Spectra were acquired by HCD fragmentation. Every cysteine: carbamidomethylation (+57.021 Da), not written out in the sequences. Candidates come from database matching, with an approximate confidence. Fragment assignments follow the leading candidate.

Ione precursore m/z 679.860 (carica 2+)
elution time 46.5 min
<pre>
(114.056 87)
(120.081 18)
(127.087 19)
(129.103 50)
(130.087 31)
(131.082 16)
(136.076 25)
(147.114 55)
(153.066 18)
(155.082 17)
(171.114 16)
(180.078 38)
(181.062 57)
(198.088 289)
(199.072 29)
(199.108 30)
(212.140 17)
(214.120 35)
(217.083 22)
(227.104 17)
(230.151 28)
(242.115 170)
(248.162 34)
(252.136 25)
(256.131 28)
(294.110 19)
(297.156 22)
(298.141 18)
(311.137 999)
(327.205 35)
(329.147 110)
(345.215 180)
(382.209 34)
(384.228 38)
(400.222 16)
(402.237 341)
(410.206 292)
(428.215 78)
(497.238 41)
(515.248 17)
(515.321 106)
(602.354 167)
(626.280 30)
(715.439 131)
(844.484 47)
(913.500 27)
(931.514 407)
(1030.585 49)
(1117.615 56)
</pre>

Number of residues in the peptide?
The peptide has 13 residues.

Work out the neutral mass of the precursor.
1357.705 Da, which is the difference m/z − 1.00728 multiplied by 2.

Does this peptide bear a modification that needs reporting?
Yes, namely acetylation on the N-terminus.

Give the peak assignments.
114.06 (b1); 127.09 (GP-CO internal); 129.10 (y1-H2O); 130.09 (y1-NH3); 147.11 (y1); 155.08 (GP internal); 171.11 (LG internal); 199.07 (SE-H2O internal); 199.11 (PT internal); 214.12 (a2); 217.08 (SE internal); 230.15 (y2-H2O); 242.12 (b2); 248.16 (y2); 256.13 (GPT internal); 311.14 (b3-H2O); 327.21 (y3-H2O); 329.15 (b3); 345.22 (y3); 384.23 (y4-H2O); 400.22 (a4); 402.24 (y4); 410.21 (b4-H2O); 428.22 (b4); 497.24 (b5-H2O); 515.25 (b5); 515.32 (y5); 602.35 (y6); 626.28 (b6-H2O); 715.44 (y7); 844.48 (y8); 913.50 (y9-H2O); 931.51 (y9); 1030.59 (y10); 1117.62 (y11)

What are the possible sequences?
[Acetyl]-AQSVSELSLGPTK [0.90]

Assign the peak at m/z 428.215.
It is b4 at m/z 428.215: the first 4 residues (AQSV), charge 1+.